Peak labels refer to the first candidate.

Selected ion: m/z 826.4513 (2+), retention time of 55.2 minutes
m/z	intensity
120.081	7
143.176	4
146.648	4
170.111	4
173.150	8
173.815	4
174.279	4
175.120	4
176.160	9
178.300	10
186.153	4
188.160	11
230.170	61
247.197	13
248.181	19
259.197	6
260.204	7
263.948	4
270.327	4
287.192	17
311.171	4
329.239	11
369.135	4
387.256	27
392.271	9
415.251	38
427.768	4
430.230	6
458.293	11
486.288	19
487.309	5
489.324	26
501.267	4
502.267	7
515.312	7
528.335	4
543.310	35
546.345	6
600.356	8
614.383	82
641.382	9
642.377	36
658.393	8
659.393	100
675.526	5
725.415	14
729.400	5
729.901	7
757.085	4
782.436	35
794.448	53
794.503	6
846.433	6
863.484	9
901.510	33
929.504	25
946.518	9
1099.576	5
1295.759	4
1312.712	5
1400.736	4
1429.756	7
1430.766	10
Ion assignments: [(489.324, "y2"), (546.345, "y3"), (659.393, "y4"), (863.484, "y6"), (287.192, "b1"), (415.251, "b2"), (486.288, "b3"), (543.310, "b4"), (642.377, "b5"), (846.433, "b7"), (528.335, "y3-H2O"), (641.382, "y4-H2O"), (946.518, "y7-CH4SO"), (725.415, "b6-CH4SO"), (782.436, "b7-CH4SO"), (929.504, "b8-CH4SO"), (1099.576, "b10-CH4SO"), (259.197, "a1"), (387.256, "a2"), (458.293, "a3"), (515.312, "a4"), (614.383, "a5"), (794.448, "parent-CH4SO^2"), (120.081, "F immonium"), (230.170, "intact tag")]
Peptide: [+229.1629]-GQAGVM[+15.9949]GFP[+15.9949]GP[+15.9949]K[+229.1629] (90%)
Modified residues: a TMT 6/10/11-plex tag on the N-terminus, oxidation on M6, oxidation on P9, oxidation on P11 and a TMT 6/10/11-plex tag on K12 | Error: +4.6 ppm | Share of listed intensity explained: 70% | Bonds covered: 10 of 11 | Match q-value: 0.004 | Species: Mus musculus

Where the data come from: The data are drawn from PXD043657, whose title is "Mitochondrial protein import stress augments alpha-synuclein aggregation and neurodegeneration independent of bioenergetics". The sample was taken from Mus musculus. Mouse model of Parkinson disease expressing A53T alpha-synuclein was compared with the same model carrying a mild mitochondrial protein import clogger (Ant1 mutant). Detergent-insoluble fractions of spinal cord were analysed by TMT proteomics to find co-aggregating mitochondrial proteins. Recorded for this sample: material: spinal cord, Triton X-100 insoluble fraction; extract: 0.5% Triton X-100 insoluble fraction. Digested with trypsin. The spectra were recorded on Orbitrap Fusion Lumos.